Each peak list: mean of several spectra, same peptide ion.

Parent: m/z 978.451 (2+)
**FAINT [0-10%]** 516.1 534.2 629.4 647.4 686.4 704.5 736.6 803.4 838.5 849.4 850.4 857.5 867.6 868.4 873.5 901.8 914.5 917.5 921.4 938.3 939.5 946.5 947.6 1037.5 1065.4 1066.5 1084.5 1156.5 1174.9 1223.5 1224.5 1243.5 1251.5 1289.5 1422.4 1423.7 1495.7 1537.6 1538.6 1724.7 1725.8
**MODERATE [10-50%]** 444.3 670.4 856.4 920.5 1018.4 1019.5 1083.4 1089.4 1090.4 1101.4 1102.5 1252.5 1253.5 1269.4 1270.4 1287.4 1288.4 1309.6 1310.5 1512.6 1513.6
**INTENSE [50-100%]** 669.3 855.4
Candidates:
#1 GM(ox)TIDLGYAYWPQPDGR (almost certain)
Mods: oxidation on M2
Chemical formula: C88H126N22O27S
Theoretical neutral mass: 1954.8883 Da
Matched intensity: 84%
Protein: Selenocysteine-specific elongation factor (selB, P14081)
Location: 35-51
Order not shown by the fragments: G1-I4, P12-Q13, P14-D15, G16-R17
Matched peaks: y4 at 444.3, b5-H2O at 516.1, b5 at 534.2, y6 at 669.3, y6 M+1 at 670.4, b8-H2O at 849.4, b8-H2O M+1 at 850.4, y7 at 855.4, y7 M+1 at 856.4, b9 at 938.3, y8 at 1018.4, y8 M+1 at 1019.5, b10-H2O at 1083.4, b10-H2O M+1 at 1084.5, y9 at 1089.4, y9 M+1 at 1090.4, b10 at 1101.4, b10 M+1 at 1102.5, y10 at 1252.5, y10 M+1 at 1253.5, b11-H2O at 1269.4, b11-H2O M+1 at 1270.4, b11 at 1287.4, b11 M+1 at 1288.4, y11 at 1309.6, y11 M+1 at 1310.5, b13-NH3 at 1495.7, b13 at 1512.6, b13 M+1 at 1513.6, y13 at 1537.6, y13 M+1 at 1538.6, b15 at 1724.7, b15 M+1 at 1725.8

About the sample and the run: Source species: Escherichia coli. The spectra were recorded with CID fragmentation. Expect fragment mass errors of up to 0.5 m/z.